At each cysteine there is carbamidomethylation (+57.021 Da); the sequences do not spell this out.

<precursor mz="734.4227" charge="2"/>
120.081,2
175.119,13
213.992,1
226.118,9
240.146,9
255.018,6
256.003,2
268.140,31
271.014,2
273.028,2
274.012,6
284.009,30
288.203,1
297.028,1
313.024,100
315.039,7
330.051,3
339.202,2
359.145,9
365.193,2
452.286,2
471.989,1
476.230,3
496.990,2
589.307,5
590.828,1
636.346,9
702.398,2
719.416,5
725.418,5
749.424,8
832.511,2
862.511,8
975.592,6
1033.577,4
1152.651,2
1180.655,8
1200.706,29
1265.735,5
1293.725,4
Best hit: [Gln->pyro-Glu]-QRPQLLISNFIR (confident, 99%)
Mods: cyclisation to pyroglutamate on the N-terminus; Elemental formula: C67H110N20O17; Monoisotopic mass: 1466.8358 Da; Precursor mass error: -3.4 ppm; Share of listed intensity explained: 50%; Cleavages seen: 9 of 11; From protein: Uridine phosphorylase 2 (UPP2, O95045); Taxon: Homo sapiens; Neutral mass: 1466.831 Da; Order taken from the database: Q1-R2, S8-N9
Ion assignments: 120.081 is imm. F | 175.119 is y1 | 226.118 is internal PQ | 240.146 is a2 | 268.140 is b2 | 288.203 is y2 | 339.202 is internal PQL | 365.193 is b3 | 452.286 is internal PQLL | 476.230 is b4-NH3 | 589.307 is b5-NH3 | 590.828 is b10(2+) | 636.346 is y5 | 702.398 is b6-NH3 | 719.416 is b6 | 725.418 is prec-H2O(2+) | 749.424 is y6 | 832.511 is b7 | 862.511 is y7 | 975.592 is y8 | 1033.577 is b9 | 1152.651 is a10 | 1180.655 is b10 | 1200.706 is y10 | 1265.735 is a11 | 1293.725 is b11

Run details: Species of origin: Homo sapiens. Fragmentation = HCD.